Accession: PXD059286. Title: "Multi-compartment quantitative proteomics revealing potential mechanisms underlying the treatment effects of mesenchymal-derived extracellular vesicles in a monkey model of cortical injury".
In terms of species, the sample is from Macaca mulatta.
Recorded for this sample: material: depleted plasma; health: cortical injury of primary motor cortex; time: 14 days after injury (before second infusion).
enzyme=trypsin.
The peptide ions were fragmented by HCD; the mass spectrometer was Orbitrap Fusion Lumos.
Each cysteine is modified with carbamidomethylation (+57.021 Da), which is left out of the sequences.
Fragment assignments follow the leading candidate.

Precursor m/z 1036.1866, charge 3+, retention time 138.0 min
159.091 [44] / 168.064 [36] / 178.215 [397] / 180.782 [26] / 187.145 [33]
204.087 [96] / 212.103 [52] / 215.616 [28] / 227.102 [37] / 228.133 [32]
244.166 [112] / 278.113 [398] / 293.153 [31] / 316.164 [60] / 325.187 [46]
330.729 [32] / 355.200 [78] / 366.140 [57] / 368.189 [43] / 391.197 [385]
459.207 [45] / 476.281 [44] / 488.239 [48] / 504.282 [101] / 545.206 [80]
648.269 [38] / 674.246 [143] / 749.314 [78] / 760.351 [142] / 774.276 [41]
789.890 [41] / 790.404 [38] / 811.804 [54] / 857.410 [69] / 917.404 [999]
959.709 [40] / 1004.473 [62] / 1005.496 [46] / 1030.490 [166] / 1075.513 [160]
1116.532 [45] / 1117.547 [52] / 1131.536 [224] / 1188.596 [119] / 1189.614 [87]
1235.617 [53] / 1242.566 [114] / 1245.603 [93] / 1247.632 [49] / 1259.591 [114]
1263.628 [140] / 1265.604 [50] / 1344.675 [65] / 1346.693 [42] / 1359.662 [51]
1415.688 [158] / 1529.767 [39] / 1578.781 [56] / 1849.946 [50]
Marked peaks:
917.40,y8
278.11,b2
391.20,b3
1131.54,y10
1030.49,y9
1415.69,y13
674.25,int. PATCDE
760.35,int. PEKEEF
1263.63,b10
1242.57,y11-17
1259.59,y11
244.17,y2
504.28,b4
1245.60,b10-18
545.21,int. PATCD
355.20,y3-18
749.31,y6
316.16,int. PFA
1578.78,b13
488.24,y4
1116.53,y20-17(2+)
459.21,y8(2+)
789.89,b13(2+)
648.27,y5
227.10,int. PE
228.13,int. NI
Candidate sequences:
1) YNILPEKEEFPFALGVQTLPATCDEPK, 0.99
Chemical formula: C142H216N32O44S | Monoisotopic mass: 3105.5369 Da | Matched intensity: 65% | Cleavages seen: 14 of 26 | Observed mass: 3105.538 Da | Residues whose order the peaks leave open: Y1-N2, P5-F10, P11-A13, G15-V16, P20-A21, D24-E25, P26-K27